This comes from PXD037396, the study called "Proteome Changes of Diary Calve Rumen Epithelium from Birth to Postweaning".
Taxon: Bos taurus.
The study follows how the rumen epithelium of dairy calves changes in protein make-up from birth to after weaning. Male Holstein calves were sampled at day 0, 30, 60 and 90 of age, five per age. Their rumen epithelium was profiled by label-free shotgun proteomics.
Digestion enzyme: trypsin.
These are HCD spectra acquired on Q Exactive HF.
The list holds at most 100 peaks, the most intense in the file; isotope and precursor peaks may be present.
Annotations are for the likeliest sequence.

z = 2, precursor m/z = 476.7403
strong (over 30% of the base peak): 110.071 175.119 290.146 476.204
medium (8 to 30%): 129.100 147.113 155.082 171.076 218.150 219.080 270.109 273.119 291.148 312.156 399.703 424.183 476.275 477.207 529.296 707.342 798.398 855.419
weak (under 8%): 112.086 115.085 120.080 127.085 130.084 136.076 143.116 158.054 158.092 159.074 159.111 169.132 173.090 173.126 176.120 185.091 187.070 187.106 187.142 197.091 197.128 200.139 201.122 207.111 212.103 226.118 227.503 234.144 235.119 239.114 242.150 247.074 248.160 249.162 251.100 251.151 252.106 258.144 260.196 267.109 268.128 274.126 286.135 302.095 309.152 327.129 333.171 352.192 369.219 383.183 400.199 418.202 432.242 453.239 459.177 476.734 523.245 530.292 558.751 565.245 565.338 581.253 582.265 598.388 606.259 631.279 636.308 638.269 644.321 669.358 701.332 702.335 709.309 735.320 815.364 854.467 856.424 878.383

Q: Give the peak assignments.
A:
147.113 → y1
218.150 → y2
333.171 → y3
432.242 → y4
529.296 → y5
644.321 → y6
798.398 → y8
399.703 → y8^2
855.419 → y9
155.082 → b2
309.152 → b4
424.183 → b5
735.320 → b8
130.084 → y1-NH3
200.139 → y2-H2O
201.122 → y2-NH3
127.085 → a2
212.103 → internal GPG
270.109 → internal PGD
312.156 → internal DPV
327.129 → internal GPGD
581.253 → internal PGDPVD
856.424 → y9 isotope

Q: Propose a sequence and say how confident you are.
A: PGPGDPVDAK
Confidence: firm

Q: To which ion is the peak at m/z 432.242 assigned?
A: You are looking at y4 at m/z 432.242, which corresponds to the last 4 residues (VDAK), charge 1+.

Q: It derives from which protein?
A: Cytochrome c oxidase assembly factor 3 homolog, mitochondrial (COA3, Q3T0E3), residues 4 to 13.

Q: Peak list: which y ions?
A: y1, y2, y3, y4, y5, y6, y8 and y9.